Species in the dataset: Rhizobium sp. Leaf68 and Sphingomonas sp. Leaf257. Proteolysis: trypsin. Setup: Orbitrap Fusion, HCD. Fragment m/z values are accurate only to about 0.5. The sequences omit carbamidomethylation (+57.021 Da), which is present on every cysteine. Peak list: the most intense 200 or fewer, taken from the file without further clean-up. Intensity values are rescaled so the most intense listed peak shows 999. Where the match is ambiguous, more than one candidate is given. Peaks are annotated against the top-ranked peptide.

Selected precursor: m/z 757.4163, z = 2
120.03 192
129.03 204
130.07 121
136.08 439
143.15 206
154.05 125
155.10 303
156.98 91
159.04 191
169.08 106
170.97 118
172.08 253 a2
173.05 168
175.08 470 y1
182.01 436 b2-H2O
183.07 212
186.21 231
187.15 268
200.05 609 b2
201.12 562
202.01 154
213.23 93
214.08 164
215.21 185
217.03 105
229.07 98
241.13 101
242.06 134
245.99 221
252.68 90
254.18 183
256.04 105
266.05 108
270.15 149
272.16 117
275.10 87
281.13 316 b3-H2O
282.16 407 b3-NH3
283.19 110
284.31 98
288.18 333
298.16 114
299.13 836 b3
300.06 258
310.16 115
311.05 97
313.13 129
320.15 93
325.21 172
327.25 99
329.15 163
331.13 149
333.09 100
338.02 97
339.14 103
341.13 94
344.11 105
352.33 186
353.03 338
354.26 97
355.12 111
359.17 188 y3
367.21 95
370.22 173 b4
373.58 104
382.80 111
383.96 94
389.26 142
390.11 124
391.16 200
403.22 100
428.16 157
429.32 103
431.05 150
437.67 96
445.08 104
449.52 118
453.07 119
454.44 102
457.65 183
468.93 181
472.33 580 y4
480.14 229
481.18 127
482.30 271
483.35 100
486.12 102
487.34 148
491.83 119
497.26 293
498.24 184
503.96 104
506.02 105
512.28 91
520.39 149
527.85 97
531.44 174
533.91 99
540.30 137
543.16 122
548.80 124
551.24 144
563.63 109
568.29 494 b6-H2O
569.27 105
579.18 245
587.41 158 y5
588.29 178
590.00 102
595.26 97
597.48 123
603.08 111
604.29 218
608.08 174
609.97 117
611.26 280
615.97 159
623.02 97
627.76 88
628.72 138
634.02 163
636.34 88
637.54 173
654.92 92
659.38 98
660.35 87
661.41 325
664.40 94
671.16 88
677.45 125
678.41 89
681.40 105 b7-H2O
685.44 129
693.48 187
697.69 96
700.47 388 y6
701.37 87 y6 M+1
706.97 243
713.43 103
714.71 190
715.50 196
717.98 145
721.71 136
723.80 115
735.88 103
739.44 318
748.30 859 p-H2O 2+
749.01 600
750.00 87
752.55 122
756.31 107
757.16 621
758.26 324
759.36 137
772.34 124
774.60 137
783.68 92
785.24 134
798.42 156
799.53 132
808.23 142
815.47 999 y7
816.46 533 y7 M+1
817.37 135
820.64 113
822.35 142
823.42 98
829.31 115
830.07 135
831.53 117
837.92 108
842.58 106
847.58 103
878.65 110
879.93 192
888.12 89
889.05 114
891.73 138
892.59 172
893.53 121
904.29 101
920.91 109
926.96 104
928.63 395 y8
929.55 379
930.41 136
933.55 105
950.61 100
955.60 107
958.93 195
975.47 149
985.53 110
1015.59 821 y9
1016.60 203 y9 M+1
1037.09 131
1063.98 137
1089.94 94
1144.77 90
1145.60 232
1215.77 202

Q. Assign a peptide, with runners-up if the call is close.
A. QAVAESIDLDLLAR - 99%

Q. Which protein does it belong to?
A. Patatin-like phospholipase family protein (N4G62_05615, A0ABU5LNJ3, Sphingomonas sanguinis), residues 134 to 147.

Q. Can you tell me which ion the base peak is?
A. The peak at m/z 815.47 is the ion y7, which here means the last 7 residues (DLDLLAR), charge 1+.

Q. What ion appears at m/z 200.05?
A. Peak m/z 200.05 -> b2: the first 2 residues (QA), charge 1+.

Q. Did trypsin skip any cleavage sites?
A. No site was missed.